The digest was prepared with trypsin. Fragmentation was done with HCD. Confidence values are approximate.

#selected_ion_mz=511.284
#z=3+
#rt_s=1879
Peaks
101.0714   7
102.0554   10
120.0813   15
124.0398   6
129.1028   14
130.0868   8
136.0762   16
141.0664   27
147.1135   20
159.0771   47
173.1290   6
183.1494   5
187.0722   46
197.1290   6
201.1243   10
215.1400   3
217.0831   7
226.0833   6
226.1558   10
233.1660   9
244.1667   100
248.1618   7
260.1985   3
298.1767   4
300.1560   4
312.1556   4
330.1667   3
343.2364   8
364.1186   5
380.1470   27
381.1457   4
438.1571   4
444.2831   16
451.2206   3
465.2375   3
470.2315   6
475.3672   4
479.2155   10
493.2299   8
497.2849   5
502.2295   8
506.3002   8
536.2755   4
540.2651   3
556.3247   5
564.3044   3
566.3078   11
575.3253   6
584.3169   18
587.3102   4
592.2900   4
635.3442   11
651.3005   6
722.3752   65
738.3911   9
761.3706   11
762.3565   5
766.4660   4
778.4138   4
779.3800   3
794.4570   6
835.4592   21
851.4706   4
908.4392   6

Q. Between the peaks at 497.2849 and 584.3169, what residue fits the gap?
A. Taking the difference yields 87.0320, in agreement with serine (S), residue mass 87.0320.

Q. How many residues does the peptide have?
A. Length: 14 residues.

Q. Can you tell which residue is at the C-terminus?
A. Lysine, symbol K.

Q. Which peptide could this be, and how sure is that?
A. RPATASPLYMPVTK [confident, 99%]

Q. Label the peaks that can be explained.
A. 147.1135 y1 | 248.1618 y2 | 444.2831 y4 | 575.3253 y5 | 738.3911 y6 | 851.4706 y7 | 497.2849 b5 | 584.3169 b6 | 794.4570 b8 | 129.1028 y1-H2O | 130.0868 y1-NH3 | 566.3078 b6-H2O | 536.2755 b10-NH3(2+) | 556.3247 a6 | 766.4660 a8 | 136.0762 Y immonium
Further peaks fit a co-eluting peptide: GEISEYVPK, charge 2, m/z 511.27; its peaks: 187.0722 b2 | 244.1667 y2 | 300.1560 b3 | 343.2364 y3 | 506.3002 y4 | 635.3442 y5 | 722.3752 y6 | 835.4592 y7